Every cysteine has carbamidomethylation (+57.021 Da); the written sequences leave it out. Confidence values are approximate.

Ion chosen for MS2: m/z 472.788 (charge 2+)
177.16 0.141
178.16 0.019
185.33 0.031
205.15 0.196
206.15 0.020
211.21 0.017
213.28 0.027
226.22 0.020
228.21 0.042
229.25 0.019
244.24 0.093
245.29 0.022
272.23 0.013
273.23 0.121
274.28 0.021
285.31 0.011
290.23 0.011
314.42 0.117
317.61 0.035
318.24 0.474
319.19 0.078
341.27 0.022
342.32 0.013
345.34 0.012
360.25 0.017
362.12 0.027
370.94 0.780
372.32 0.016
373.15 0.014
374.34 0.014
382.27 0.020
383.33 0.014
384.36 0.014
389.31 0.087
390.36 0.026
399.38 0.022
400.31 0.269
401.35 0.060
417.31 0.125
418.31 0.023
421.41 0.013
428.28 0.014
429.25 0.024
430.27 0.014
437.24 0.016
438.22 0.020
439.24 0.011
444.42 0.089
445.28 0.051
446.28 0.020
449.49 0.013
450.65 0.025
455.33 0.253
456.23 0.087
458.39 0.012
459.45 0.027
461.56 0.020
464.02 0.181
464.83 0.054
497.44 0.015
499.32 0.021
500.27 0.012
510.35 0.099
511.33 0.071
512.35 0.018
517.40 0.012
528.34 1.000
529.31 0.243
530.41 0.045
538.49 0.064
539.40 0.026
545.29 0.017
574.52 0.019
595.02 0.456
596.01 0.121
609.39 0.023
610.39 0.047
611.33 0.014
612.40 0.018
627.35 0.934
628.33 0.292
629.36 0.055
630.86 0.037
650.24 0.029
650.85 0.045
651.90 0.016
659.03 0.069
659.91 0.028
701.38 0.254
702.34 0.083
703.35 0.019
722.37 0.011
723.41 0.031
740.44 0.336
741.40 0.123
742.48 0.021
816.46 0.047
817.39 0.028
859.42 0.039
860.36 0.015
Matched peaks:
528.34: y4
627.35: y5
370.94: y6(2+)
318.24: b3
740.44: y6
628.33: y5+i
400.31: y3
701.38: b6
529.31: y4+i
205.15: b2
464.02: precursor-18(2+)
177.16: a2
417.31: b4
741.40: y6+i
314.42: y5(2+)
510.35: y4-18
244.24: y2
444.42: y7(2+)
389.31: a4
702.34: b6+i
401.35: y3+i
610.39: y5-17
418.31: b4+i
609.39: y5-18
382.27: y3-18
611.33: y5-17+i
Peptide: GFLVQRPK
Confidence: 0.99
Modifications: none
Chemical formula: C44H73N13O10
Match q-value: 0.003
Precursor neutral mass: 943.561 Da
Residues the ladder does not order: P7-K8

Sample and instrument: The analysed material came from Chlamydomonas reinhardtii. Sample details: run type: fraction series; material: whole cells; fraction: 50. Proteolysis was carried out with trypsin. Fragmentation was carried out by CID. Fragment masses are of low resolution, good to about 0.5 m/z.